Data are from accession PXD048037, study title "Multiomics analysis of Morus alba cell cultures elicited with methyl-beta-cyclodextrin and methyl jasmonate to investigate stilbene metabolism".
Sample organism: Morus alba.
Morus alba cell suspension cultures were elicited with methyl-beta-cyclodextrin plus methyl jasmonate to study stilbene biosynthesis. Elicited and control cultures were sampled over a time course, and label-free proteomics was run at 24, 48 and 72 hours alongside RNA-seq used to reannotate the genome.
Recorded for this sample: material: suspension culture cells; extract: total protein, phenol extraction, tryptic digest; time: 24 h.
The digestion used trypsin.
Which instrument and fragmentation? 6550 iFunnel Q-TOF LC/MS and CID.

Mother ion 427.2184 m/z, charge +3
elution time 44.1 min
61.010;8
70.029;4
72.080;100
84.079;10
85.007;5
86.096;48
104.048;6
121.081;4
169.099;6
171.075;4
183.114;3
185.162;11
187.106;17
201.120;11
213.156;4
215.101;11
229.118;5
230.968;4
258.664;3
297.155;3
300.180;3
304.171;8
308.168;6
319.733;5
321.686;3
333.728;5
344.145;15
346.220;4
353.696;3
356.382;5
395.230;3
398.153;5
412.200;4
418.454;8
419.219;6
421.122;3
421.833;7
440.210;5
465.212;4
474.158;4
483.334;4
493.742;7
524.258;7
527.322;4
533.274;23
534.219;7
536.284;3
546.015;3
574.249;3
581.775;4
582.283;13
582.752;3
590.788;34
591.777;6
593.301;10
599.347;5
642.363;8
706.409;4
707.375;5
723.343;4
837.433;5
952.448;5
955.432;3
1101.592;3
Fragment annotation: 395.23 (y3) | 837.43 (y7) | 419.22 (y7(2+)) | 952.45 (y8) | 590.79 (y10(2+)) | 213.16 (b2) | 581.78 (y10-H2O(2+)) | 582.28 (y10-NH3(2+)) | 185.16 (a2) | 187.11 (internal DV-CO) | 215.10 (internal DV) | 229.12 (internal ID) | 344.15 (internal IDD) | 72.08 (imm. V) | 84.08 (imm. K-NH3) | 86.10 (imm. L/I)
Peptide candidates:
1. VIDDVLDDFTK	40%
Observed mass: 1278.633 Da